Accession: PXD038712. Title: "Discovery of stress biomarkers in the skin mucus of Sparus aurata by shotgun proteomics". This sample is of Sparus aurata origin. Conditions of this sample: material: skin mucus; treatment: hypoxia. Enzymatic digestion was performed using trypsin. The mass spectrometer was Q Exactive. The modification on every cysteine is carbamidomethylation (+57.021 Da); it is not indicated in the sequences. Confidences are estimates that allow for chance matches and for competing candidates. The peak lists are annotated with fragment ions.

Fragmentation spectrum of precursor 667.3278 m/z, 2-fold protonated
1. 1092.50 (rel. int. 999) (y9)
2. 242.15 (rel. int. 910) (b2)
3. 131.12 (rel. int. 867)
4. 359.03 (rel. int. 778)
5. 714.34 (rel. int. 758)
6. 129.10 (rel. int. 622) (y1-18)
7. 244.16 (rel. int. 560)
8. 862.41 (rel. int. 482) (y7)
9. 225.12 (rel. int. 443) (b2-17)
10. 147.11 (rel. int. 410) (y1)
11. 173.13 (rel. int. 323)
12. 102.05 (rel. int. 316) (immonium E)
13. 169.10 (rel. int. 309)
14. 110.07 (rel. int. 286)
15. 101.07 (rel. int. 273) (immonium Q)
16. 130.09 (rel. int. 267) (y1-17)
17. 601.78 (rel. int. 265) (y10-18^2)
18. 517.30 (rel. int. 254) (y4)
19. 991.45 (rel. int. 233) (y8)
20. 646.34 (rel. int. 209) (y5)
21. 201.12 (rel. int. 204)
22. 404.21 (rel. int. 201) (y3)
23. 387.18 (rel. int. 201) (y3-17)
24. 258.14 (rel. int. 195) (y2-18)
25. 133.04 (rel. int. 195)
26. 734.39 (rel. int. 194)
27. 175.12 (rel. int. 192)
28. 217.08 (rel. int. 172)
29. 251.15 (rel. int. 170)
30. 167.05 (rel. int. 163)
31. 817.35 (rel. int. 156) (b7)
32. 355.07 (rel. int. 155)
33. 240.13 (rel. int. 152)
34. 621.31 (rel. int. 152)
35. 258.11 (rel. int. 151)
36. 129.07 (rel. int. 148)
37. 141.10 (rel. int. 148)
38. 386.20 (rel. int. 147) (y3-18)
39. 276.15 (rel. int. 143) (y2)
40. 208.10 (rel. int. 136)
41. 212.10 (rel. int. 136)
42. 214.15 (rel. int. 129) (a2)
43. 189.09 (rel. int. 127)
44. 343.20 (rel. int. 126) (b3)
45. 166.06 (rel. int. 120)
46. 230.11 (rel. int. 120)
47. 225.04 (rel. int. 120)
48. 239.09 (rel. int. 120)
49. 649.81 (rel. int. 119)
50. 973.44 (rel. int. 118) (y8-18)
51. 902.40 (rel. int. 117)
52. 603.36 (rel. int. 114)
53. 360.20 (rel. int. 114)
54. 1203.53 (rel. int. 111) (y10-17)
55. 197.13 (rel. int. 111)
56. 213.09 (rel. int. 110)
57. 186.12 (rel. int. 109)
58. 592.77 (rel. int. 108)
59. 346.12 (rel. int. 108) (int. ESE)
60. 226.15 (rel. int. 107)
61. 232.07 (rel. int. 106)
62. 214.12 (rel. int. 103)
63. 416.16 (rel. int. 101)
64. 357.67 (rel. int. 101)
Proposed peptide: LQTESEELQEK
Assignment confidence: 99%
PTMs: none | Explained intensity: 47% | Backbone bonds with an ion: 8 of 10 | Protein match: TATA element modulatory factor 1 (TMF1, A0A671V7W7) | Protein positions: 710-720 | Taxon: Sparus aurata | Precursor neutral mass: 1332.641 Da | Residues whose order the peaks leave open: L1-Q2, S5-E6